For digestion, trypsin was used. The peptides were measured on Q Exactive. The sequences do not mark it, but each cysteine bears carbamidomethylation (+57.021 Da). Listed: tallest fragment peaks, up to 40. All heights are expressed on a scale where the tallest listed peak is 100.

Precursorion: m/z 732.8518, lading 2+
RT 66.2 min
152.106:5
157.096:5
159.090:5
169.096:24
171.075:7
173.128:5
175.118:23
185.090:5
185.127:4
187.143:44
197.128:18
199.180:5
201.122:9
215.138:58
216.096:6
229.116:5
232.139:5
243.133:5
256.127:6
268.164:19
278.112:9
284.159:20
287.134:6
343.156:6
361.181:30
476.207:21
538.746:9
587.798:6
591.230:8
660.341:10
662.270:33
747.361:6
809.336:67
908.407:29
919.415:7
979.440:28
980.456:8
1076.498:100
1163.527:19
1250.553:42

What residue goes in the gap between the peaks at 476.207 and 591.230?
A difference of 115.023 is observed; it matches aspartate (D), residue mass 115.027.

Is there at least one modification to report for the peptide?
No modifications to list.

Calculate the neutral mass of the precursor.
1463.689 Da. Working: subtract the proton mass 1.00728 from the m/z, then multiply by 2.

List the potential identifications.
ITSSPAVFADDEGR - 99%

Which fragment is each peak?
- internal SP-CO, 157.096
- internal PA, 169.096
- y1, 175.118
- internal SP, 185.090
- a2, 187.143
- b2-H2O, 197.128
- b2, 215.138
- y2, 232.139
- internal SPA, 256.127
- internal PAV, 268.164
- b3-H2O, 284.159
- internal SSPA, 343.156
- y3, 361.181
- y4, 476.207
- y10 2+, 538.746
- y5, 591.230
- y6, 662.270
- y7, 809.336
- y8, 908.407
- y9, 979.440
- y10, 1076.498
- y11, 1163.527
- y12, 1250.553

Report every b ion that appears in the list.
b2.

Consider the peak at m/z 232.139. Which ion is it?
At m/z 232.139: y2, corresponding to the last 2 residues (GR), charge 1+.

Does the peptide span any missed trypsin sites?
None.